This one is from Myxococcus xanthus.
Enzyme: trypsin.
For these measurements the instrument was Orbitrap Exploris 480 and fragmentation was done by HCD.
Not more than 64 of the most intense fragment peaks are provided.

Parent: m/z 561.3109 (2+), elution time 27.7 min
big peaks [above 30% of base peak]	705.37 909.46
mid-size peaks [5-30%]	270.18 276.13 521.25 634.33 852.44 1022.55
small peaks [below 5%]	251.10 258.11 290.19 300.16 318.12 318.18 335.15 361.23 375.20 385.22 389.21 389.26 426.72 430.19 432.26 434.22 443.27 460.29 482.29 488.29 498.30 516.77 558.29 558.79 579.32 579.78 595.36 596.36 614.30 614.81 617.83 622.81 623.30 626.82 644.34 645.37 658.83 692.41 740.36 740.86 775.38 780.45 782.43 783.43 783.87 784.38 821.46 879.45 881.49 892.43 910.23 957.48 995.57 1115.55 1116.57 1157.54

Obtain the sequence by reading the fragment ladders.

Converting the precursor at m/z 561.3109 (2+) to neutral mass gives 1120.607 Da.

Reading the y ions from the C-terminus, with water plus a proton (19.018) as the start:
y2 335.15: +316.13 = perhaps C(+57.02) + R (order unknown)
y3 434.22: +99.07 = V
y4 521.25: +87.03 = S
y5 634.33: +113.08 = L/I
y6 705.37: +71.04 = A
y7 852.44: +147.07 = F
y8 909.46: +57.02 = G
y9 1022.55: +113.09 = L/I
Step from the last y ion to MH+: 99.06 = V

With a proton (1.007) as the starting point, the b ladder from the N-terminus reads:
b 270.18: +269.17 = perhaps L/I + R (order unknown)
b 488.29: +218.11 = perhaps A + F (order unknown)

Sequence with mass gaps: VLGFALSV[316.13 Da]. Mass does not tell L from I, so L stands for either.

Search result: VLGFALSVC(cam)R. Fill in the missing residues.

C(cam)R accounts for the 316.13 gap (calc. 316.132).
The whole peptide comes to 1120.606 Da, against 1120.607 measured.

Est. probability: 99%
Annotated peaks:
* 270.18 = b_3
* 276.13 = internal-GFA
* 318.12 = y_2-NH3
* 318.18 = internal-LGF
* 335.15 = y_2
* 426.72 = y_7^2
* 434.22 = y_3
* 460.29 = a_5
* 488.29 = b_5
* 521.25 = y_4
* 634.33 = y_5
* 705.37 = y_6
* 852.44 = y_7
* 892.43 = y_8-NH3
* 909.46 = y_8
* 1022.55 = y_9
Apparently also in the isolation window: LSYAEGFEHFLHTK (3+), giving y_3 385.22, y_4 498.30, y_5 645.37, y_6 782.43